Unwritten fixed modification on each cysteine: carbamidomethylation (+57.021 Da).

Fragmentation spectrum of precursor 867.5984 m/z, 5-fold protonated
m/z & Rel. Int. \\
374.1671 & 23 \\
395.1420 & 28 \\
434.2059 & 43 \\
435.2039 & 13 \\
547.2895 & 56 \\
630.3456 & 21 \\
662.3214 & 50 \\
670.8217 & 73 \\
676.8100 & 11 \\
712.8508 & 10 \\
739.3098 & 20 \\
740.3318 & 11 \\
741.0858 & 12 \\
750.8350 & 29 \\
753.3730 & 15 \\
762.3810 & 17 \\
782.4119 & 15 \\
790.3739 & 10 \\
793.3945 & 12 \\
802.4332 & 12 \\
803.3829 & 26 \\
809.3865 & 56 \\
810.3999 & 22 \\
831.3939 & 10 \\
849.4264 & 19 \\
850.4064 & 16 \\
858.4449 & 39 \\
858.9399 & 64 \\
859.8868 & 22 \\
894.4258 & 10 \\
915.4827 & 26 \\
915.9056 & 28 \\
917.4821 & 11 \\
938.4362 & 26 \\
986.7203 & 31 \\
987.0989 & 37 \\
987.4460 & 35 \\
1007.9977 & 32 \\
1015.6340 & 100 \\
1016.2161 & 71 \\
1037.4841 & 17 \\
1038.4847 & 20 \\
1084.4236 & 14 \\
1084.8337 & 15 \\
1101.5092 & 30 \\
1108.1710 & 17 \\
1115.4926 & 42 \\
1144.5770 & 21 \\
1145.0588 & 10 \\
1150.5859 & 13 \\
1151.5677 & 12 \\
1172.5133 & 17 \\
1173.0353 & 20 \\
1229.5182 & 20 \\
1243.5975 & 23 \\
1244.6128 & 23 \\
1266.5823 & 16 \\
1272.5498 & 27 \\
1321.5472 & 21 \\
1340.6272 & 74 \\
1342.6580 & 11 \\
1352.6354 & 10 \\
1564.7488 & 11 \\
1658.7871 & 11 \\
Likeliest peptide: FQPFESYDSRPCLPEHNPYRPSYSYDYEFDLGSDR [low]
Measured neutral mass: 4332.956 Da
Ions assigned: 434.2059 (y(4)), 547.2895 (y(5)), 662.3214 (y(6)), 809.3865 (y(7)), 938.4362 (y(8)), 1115.4926 (y(18) 2+), 1172.5133 (y(19) 2+), 1101.5092 (b(18) 2+), 1084.4236 (b(9)-NH3), 987.4460 (b(16)-NH3 2+)

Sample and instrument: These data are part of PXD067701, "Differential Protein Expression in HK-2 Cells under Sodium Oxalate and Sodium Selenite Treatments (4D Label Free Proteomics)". The specimen is from Homo sapiens. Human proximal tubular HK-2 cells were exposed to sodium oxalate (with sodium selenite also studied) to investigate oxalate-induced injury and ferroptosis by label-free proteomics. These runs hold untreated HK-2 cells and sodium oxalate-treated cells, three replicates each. Sample conditions: strain: HK-2; material: cells. The peptides result from digestion with trypsin. How were the spectra acquired? On Q Exactive, using HCD.